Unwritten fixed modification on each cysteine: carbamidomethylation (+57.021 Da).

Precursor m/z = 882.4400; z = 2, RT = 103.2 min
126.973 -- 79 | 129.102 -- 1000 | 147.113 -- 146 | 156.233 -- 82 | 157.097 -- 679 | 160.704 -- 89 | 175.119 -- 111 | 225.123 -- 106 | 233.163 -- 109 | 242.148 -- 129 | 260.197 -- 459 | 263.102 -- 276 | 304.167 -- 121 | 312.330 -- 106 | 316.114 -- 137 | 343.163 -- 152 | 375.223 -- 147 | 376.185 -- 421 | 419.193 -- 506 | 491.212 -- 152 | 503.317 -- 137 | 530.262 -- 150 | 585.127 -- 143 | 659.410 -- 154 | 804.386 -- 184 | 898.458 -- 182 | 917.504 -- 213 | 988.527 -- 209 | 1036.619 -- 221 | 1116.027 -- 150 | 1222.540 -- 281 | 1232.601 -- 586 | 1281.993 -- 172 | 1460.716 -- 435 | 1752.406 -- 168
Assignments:
147.113  y1
260.197  y2
375.223  y3
503.317  y4
659.410  y6
917.504  y8
988.527  y9
1232.601  y11
1460.716  y13
804.386  y14++
157.097  b1
304.167  b2
419.193  b3
129.102  a1
263.102  int FD
316.114  int DEA
376.185  int FDI
491.212  int FDID
Best candidate: [Carbamyl]-IFDIDEAEEGVKDLK (0.99)
Formula: C77H122N18O29
Calculated monoisotopic mass: 1762.8625 Da
Mass error: +1.7 ppm
Explained intensity: 71%
Protein: Eukaryotic translation initiation factor 2 subunit 2 (EIF2S2, P20042)
Position in protein: 88-102
Organism: Homo sapiens
Order taken from the database: D5-E6, G10-V11

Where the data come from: organism=Homo sapiens. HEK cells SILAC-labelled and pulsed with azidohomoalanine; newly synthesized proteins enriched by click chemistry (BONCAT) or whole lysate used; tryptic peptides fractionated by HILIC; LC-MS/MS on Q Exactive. Recorded for this sample: material: cultured cells; fraction: HILIC fraction 11. The proteins were cleaved with trypsin. Fragmentation was carried out by HCD.